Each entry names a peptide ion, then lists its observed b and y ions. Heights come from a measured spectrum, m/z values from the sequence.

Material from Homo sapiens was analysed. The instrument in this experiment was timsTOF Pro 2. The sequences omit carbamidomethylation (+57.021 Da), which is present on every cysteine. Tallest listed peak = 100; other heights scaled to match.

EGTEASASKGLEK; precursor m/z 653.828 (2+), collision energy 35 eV
{661.388, 48%} y6+
{732.425, 53%} y7+
{819.457, 45%} y8+
{890.494, 74%} y9+
{918.416, 53%} b10+
{1019.537, 100%} y10+
{1031.500, 76%} b11+

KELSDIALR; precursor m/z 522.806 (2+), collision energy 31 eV
{258.145, 83%} b2+
{359.240, 24%} y3+
{371.229, 55%} b3+
{458.261, 31%} b4+
{472.324, 42%} y4+
{573.288, 53%} b5+
{587.351, 33%} y5+
{674.383, 68%} y6+
{686.372, 68%} b6+
{787.467, 100%} y7+
{916.510, 50%} y8+

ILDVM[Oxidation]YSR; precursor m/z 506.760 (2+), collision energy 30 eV
{425.214, 85%} y3+
{572.250, 57%} y4+
{671.318, 30%} y5+
{786.345, 100%} y6+
{899.429, 61%} y7+

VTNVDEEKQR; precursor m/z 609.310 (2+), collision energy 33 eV
{303.178, 80%} y2+
{315.166, 93%} b3+
{414.235, 44%} b4+
{431.272, 100%} y3+
{529.262, 79%} b5+
{560.315, 42%} y4+
{658.304, 77%} b6+
{689.358, 68%} y5+
{787.347, 49%} b7+
{804.385, 41%} y6+
{903.453, 28%} y7+
{1017.496, 46%} y8+
{1118.544, 46%} y9+

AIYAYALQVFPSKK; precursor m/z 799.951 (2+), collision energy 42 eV
{348.192, 69%} b3+
{362.240, 37%} y3+
{419.229, 92%} b4+
{459.293, 81%} y4+
{582.292, 99%} b5+
{606.361, 54%} y5+
{653.329, 46%} b6+
{705.429, 60%} y6+
{766.413, 59%} b7+
{833.488, 64%} y7+
{894.472, 58%} b8+
{946.572, 81%} y8+
{993.540, 84%} b9+
{1017.609, 100%} y9+
{1180.672, 38%} y10+
{1251.710, 42%} y11+
{1414.773, 38%} y12+